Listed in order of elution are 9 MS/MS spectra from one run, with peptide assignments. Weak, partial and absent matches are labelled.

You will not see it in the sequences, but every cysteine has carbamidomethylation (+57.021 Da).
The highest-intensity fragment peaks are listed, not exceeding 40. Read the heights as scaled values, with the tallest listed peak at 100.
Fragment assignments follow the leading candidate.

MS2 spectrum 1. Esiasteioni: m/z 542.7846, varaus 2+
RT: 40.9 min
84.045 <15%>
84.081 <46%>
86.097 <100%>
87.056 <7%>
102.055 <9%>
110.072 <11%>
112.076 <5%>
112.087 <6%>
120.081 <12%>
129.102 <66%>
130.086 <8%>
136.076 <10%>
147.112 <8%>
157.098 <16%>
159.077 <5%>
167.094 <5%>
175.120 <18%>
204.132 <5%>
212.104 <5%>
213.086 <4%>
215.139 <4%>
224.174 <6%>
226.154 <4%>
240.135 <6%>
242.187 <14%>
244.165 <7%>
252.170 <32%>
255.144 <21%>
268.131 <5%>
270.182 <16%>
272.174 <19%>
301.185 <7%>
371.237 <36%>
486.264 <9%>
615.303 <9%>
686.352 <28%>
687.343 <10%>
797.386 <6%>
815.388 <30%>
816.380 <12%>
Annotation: y1 +R at 175.120, y2 +P at 272.174, y3 +V at 371.237, y4 +D at 486.264, y5 +E at 615.303, y6 +A at 686.352, y7 +E at 815.388, b1 +[Formyl]-K at 157.098, b2 +I at 270.182, y2-NH3 at 255.144, y7-H2O at 797.386, b2-H2O at 252.170, a1 at 129.102, a2 at 242.187, immonium E-H2O at 84.045, immonium K-NH3 at 84.081, immonium L/I at 86.097, immonium E at 102.055, immonium R-NH3 at 112.087
Assignment: [Formyl]-KIEAEDVPR (more likely than not)

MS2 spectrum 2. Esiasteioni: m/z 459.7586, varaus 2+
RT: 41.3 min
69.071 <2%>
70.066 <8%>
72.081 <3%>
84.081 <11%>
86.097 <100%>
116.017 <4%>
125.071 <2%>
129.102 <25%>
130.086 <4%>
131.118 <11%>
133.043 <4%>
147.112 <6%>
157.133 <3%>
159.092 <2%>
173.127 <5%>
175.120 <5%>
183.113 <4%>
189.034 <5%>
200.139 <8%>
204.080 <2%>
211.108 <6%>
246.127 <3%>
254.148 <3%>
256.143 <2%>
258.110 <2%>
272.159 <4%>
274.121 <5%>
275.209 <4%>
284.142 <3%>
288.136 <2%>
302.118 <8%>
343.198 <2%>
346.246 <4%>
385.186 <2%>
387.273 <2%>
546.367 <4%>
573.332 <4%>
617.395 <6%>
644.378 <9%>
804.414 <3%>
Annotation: y1 +K at 147.112, y2 +K at 275.209, y3 +A at 346.246, y5 +SI at 546.367, y6 +A at 617.395, b1 +[Formyl]-C at 189.034, b2 +L at 302.118, y1-H2O at 129.102, y1-NH3 at 130.086, a2 at 274.121, int AK at 200.139, int ASIA at 343.198, immonium K-NH3 at 84.081, immonium L/I at 86.097, immonium C(cam) at 133.043
Assignment: [Formyl]-CLASIAKK (highly likely)
PTMs: formylation on the N-terminus
Share of listed intensity explained: 67%
Cleavages seen: 6 of 7
Organism: Bos taurus

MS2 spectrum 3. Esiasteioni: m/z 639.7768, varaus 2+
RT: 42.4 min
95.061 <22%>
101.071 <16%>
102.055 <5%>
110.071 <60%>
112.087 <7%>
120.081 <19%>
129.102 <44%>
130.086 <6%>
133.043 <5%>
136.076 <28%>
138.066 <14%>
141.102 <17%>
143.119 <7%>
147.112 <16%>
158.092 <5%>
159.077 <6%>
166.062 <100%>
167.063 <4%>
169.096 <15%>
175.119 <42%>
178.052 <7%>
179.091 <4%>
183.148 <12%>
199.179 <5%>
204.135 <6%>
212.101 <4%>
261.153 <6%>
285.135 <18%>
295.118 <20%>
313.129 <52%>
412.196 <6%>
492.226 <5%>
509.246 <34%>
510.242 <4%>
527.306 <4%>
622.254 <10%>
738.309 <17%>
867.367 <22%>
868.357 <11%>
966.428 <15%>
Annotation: y1 +R at 175.119, y4 +YGN at 509.246, y7 +GGD at 738.309, y8 +E at 867.367, y9 +V at 966.428, b1 +[Formyl]-H at 166.062, b2 +F at 313.129, b3 +V at 412.196, y1-NH3 at 158.092, y4-NH3 at 492.226, b2-H2O at 295.118, a1 at 138.066, a2 at 285.135, immonium E at 102.055, immonium H at 110.071, immonium R-NH3 at 112.087, immonium F at 120.081, immonium Y at 136.076, b1 13C at 167.063
Assignment: [Formyl]-HFVEGGDYGNR (highly likely)
PTMs: formylation on the N-terminus
Share of listed intensity explained: 67%
Cleavages seen: 6 of 10

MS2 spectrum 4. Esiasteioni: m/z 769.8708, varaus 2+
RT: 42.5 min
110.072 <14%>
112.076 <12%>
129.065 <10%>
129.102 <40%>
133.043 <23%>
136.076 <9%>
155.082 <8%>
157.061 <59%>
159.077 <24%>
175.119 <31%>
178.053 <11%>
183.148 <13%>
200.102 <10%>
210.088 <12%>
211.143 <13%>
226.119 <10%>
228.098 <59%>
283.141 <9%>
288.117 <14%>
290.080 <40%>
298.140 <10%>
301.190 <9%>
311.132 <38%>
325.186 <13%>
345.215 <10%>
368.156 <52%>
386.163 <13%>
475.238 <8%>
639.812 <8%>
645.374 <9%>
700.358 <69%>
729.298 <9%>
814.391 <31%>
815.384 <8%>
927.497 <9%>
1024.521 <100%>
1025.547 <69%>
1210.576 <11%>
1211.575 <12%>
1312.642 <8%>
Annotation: y1 +R at 175.119, y3 +YH at 475.238, y5 +PQ at 700.358, y6 +N at 814.391, y7 +L at 927.497, y8 +P at 1024.521, y10 +GE at 1210.576, b1 +[Formyl]-Q at 157.061, b2 +A at 228.098, b4 +TG at 386.163, b2-H2O at 210.088, b3-H2O at 311.132, b4-H2O at 368.156, a1 at 129.065, a2 at 200.102, int TG at 159.077, int PL-CO at 183.148, int PL at 211.143, int PQ at 226.119, int TGE at 288.117, int PLN at 325.186, immonium H at 110.072, immonium Y at 136.076, y10 13C at 1211.575
Assignment: [Formyl]-QATGEPLNPQYHR (highly likely)
PTMs: formylation on the N-terminus
Share of listed intensity explained: 69%
Cleavages seen: 10 of 12
Organism: Trypanosoma brucei

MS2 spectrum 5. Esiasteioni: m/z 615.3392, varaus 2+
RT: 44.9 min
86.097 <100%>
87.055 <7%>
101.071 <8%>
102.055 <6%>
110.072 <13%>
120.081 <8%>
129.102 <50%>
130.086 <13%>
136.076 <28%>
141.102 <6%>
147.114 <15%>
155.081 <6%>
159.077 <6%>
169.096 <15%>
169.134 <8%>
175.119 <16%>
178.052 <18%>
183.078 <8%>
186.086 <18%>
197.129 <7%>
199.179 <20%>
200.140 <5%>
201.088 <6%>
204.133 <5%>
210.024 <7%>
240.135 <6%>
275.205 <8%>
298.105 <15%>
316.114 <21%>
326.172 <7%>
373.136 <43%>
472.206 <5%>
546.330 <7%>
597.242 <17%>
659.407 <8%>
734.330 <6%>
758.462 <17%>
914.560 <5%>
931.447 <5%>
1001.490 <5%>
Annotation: y1 +K at 147.114, y2 +K at 275.205, y5 +AAE at 546.330, y6 +I at 659.407, y7 +V at 758.462, y9 +GV at 914.560, b2 +[Formyl]-AT at 201.088, b3 +D at 316.114, b4 +G at 373.136, b5 +V at 472.206, y1-H2O at 129.102, y1-NH3 at 130.086, b2-H2O at 183.078, b3-H2O at 298.105, immonium L/I at 86.097, immonium E at 102.055
Assignment: [Formyl]-ATDGVVIAAEKK (highly likely)
PTMs: formylation on the N-terminus
Share of listed intensity explained: 57%
Cleavages seen: 8 of 11
Organism: Trypanosoma brucei

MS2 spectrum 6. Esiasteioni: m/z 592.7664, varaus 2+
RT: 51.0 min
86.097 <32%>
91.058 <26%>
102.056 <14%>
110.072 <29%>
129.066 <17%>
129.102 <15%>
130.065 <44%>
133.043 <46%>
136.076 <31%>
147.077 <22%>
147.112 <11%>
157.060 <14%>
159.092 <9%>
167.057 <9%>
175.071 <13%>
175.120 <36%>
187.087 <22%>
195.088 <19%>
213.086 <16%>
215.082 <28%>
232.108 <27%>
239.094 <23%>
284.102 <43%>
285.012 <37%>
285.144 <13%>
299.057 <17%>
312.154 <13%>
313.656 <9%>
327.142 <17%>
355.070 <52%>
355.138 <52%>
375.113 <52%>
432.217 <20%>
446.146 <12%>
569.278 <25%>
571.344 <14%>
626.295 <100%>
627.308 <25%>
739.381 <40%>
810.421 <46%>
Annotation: y1 +R at 175.120, y3 +QE at 432.217, y4 +H at 569.278, y4(2+) at 285.144, y5 +G at 626.295, y5(2+) at 313.656, y6 +I at 739.381, y7 +A at 810.421, b1 +[Formyl]-W at 215.082, b2 +C at 375.113, b3 +A at 446.146, a1 at 187.087, int GH at 195.088, immonium L/I at 86.097, immonium E at 102.056, immonium H at 110.072, immonium C(cam) at 133.043, immonium W at 159.092
Assignment: [Formyl]-WCAIGHQER (highly likely)
PTMs: formylation on the N-terminus
Share of listed intensity explained: 51%
Cleavages seen: 7 of 8
Organism: Bos taurus

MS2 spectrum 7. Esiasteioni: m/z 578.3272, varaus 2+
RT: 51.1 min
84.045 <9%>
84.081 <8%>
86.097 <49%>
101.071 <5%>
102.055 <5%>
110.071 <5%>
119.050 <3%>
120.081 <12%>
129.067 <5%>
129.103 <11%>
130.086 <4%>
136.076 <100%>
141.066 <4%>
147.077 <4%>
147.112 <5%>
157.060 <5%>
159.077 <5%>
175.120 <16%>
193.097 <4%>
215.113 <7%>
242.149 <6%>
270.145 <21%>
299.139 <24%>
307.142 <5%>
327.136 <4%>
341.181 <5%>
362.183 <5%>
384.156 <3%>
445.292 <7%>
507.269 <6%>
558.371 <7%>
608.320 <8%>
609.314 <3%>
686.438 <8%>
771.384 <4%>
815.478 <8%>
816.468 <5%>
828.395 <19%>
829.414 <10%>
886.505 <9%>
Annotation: y1 +R at 175.120, y4 +AAK at 445.292, y5 +L at 558.371, y6 +Q at 686.438, y7 +E at 815.478, y8 +A at 886.505, b1 +[Formyl]-Q at 157.060, b2 +L at 270.145, b3 +A at 341.181, a1 at 129.067, a2 at 242.149, immonium E-H2O at 84.045, immonium K-NH3 at 84.081, immonium L/I at 86.097, immonium Q at 101.071, immonium E at 102.055
Assignment: [Formyl]-QLAEQLAAKR (highly likely)
PTMs: formylation on the N-terminus
Share of listed intensity explained: 40%
Cleavages seen: 7 of 9
Organism: Trypanosoma brucei

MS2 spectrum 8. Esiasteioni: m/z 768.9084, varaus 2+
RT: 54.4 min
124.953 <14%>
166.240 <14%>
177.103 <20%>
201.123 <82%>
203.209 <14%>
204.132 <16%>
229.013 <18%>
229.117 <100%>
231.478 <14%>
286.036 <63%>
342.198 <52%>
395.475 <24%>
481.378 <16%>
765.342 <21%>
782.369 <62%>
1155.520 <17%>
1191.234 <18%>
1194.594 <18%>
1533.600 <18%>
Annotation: y7 at 782.369, y11 at 1194.594, b2 +DI at 229.117, b3 +I at 342.198, y7-NH3 at 765.342, a2 at 201.123
Assignment: DIIVELAPEHQGSK via the M+1 peak (about even)

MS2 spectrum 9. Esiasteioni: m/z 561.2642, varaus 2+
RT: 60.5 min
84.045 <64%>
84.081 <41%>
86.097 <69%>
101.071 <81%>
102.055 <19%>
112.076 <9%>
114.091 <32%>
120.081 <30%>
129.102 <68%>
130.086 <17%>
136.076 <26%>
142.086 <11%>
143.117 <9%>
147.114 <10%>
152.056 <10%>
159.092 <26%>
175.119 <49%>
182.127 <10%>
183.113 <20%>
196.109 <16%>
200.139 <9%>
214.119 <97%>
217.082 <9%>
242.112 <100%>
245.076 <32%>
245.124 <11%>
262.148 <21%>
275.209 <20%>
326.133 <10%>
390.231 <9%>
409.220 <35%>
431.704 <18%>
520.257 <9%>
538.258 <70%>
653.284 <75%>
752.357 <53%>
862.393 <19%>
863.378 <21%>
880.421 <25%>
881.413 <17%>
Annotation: y1 +R at 175.119, y2 +S at 262.148, y3 +F at 409.220, y4 +E at 538.258, y5 +D at 653.284, y6 +V at 752.357, y7 +Q at 880.421, b3 +[Formyl]-GGV at 242.112, y2-NH3 at 245.124, y4-H2O at 520.257, y7-H2O at 862.393, y7-NH3 at 863.378, y7-H2O(2+) at 431.704, a3 at 214.119, int DE-CO at 217.082, int DE at 245.076, immonium E-H2O at 84.045, immonium Q at 101.071, immonium E at 102.055, immonium F at 120.081
Assignment: [Formyl]-GGVQVDEFSR (highly likely)
PTMs: formylation on the N-terminus
Share of listed intensity explained: 66%
Cleavages seen: 7 of 9
Organism: Trypanosoma brucei

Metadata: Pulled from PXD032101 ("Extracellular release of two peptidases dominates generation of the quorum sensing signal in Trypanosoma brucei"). The material is from Trypanosoma brucei. The study asks which peptidases bloodstream Trypanosoma brucei release, since these generate the oligopeptide quorum-sensing signal that drives stumpy-form differentiation. Proteins released into serum-free medium by slender forms, stumpy forms and stumpy forms 3 h or 6 h into differentiation were analysed in biological triplicate. Candidate peptidases were then tested by inducible overexpression and knockout in mouse infections. Sample conditions: material: culture supernatant (released proteins); medium: Creek's Minimal Medium without serum; time: stumpy form; extract: acetone-precipitated protein, in-gel trypsin digest. Proteins were digested with trypsin. MS instrument: Q Exactive.